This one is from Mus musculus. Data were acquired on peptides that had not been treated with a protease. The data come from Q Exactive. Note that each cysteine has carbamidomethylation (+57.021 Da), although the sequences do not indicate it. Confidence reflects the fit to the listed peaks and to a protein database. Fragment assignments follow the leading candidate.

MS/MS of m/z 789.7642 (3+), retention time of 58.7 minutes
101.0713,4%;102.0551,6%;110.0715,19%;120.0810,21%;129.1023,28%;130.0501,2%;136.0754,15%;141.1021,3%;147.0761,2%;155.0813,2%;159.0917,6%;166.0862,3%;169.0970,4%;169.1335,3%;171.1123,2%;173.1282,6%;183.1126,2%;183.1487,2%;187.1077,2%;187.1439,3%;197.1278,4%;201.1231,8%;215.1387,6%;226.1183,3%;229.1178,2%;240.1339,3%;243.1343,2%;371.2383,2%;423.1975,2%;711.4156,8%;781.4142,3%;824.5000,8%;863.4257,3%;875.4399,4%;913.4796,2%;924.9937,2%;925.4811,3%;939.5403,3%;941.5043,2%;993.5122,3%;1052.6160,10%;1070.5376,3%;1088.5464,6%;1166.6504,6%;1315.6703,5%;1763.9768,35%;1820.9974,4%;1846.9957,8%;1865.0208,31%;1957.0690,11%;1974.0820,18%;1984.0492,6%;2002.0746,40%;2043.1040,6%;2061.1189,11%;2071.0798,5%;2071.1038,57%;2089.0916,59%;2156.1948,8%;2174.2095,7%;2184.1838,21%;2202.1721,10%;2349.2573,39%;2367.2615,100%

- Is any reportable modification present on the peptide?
  No reportable modification.

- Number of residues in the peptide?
  It contains 21 residues.

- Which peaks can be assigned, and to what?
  {"166.09": "y1 +F", "875.44": "y7", "1088.55": "y9 +NV", "1315.67": "y11 +NL", "711.42": "b7", "824.50": "b8 +L", "1052.62": "b10 +LD", "1166.65": "b11 +N", "1763.98": "b16", "1865.02": "b17 +T", "2002.07": "b18 +H", "2089.09": "b19 +S", "2202.17": "b20 +L", "1070.54": "y9-H2O", "1847.00": "b17-H2O", "1984.05": "b18-H2O", "2071.10": "b19-H2O", "2184.18": "b20-H2O", "1974.08": "a18", "2061.12": "a19", "2174.21": "a20", "2367.26": "parent", "155.08": "internal-GP", "173.13": "internal-SL-CO", "183.11": "internal-SL-H2O", "187.14": "internal-TL-CO", "197.13": "internal-TL-H2O", "201.12": "internal-SL", "215.14": "internal-TL", "229.12": "internal-LD", "371.24": "internal-RTL", "110.07": "H immonium", "120.08": "F immonium"}

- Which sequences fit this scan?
  SGPRTLVLLDNLNVRDTHSLF
Match confidence: confident
Other candidates: none in contention

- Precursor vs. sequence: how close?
  The computed m/z is 789.7642; the error is therefore +0.1 ppm.

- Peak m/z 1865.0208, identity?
  m/z 1865.0208 is due to b17, that is, the first 17 residues (SGPRTLVLLDNLNVRDT), charge 1+.